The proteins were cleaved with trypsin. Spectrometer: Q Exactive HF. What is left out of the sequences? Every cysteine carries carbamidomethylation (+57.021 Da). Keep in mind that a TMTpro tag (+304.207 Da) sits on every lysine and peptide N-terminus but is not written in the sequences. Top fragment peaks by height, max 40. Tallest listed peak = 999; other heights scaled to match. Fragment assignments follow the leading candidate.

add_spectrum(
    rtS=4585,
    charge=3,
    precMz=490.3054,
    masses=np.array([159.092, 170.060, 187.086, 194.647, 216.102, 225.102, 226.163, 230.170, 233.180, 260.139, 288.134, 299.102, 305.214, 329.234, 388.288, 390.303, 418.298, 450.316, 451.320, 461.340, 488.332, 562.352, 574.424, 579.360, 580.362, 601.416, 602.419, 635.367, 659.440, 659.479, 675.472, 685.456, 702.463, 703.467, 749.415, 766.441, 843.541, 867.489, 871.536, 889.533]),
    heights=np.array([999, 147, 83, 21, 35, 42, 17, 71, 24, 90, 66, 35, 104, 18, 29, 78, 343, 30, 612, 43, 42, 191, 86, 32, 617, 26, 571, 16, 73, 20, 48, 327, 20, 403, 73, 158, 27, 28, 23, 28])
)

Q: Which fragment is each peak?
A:
- imm W, 159.09
- y1 2+, 226.16
- int. TW-CO, 260.14
- int. TW, 288.13
- whole tag, 305.21
- a1, 390.30
- b1, 418.30
- y1, 451.32
- a2, 461.34
- y2-H2O, 562.35
- a3, 574.42
- y2, 580.36
- b3, 602.42
- a4, 675.47
- b4-H2O, 685.46
- b4, 703.47
- y3-NH3, 749.42
- y3, 766.44
- y4, 867.49
- b5-H2O, 871.54

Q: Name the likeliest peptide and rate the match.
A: LALTWEK
Assignment confidence: 0.99
Runners-up: n/a